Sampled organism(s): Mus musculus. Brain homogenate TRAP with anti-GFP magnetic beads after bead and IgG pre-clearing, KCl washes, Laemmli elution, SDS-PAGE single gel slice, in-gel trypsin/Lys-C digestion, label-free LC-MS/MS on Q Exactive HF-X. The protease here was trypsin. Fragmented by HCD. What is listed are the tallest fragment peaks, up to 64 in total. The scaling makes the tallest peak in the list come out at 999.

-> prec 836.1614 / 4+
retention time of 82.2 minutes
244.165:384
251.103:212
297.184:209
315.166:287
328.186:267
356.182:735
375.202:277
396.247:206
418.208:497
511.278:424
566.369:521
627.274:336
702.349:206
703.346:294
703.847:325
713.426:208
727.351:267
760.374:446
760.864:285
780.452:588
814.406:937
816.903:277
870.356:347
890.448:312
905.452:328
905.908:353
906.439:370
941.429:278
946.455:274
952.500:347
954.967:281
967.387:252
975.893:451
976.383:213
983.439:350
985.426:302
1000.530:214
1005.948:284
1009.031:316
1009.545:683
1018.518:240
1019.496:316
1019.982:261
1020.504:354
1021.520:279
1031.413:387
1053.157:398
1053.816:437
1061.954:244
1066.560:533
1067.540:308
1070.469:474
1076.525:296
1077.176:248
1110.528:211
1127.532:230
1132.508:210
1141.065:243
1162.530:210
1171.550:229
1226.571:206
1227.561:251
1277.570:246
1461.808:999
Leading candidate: LASYLDKVQALEEANNDLENKIQDW[Oxidation]YDK
P(correct): 0.40
Precursor neutral mass: 3340.616 Da
Peak identities: {"a3": 244.17, "y4": 627.27, "b15-H2O^2+": 814.41, "y6": 870.36, "y14^2+": 905.91, "y15^2+": 941.43, "y7": 983.44, "b9-H2O": 1000.53, "y16^2+": 1005.95, "y26^3+": 1053.16, "y17-NH3^2+": 1061.95, "y17^2+": 1070.47, "y19^2+": 1162.53}